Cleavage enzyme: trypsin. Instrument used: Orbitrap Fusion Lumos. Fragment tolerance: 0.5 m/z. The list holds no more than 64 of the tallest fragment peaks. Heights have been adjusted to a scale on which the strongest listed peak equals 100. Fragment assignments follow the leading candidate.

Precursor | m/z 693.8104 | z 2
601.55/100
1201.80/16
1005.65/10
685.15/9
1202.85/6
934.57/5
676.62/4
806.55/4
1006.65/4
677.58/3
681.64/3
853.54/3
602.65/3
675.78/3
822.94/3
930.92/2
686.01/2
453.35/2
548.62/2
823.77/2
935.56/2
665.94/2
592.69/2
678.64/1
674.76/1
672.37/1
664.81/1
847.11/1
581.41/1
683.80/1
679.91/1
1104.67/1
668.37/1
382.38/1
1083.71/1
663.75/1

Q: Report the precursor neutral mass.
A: 1385.606 Da, obtained as 2 × (m/z − 1.00728).

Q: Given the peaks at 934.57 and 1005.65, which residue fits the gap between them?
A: Between the peaks lies a gap of 71.08, matching alanine (A), for which the residue mass is 71.04.

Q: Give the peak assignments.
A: 453.35 b5, 548.62 y4, 601.55 y10^2, 685.15 parent-H2O^2, 806.55 y6, 934.57 y7, 935.56 y7 isotope, 1005.65 y8, 1006.65 y8 isotope, 1083.71 b10, 1201.80 y10, 1202.85 y10 isotope

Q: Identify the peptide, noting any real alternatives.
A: GQPVAQEEDEER
Confidence: secure

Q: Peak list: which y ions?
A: y4, y6, y7, y8 and y10.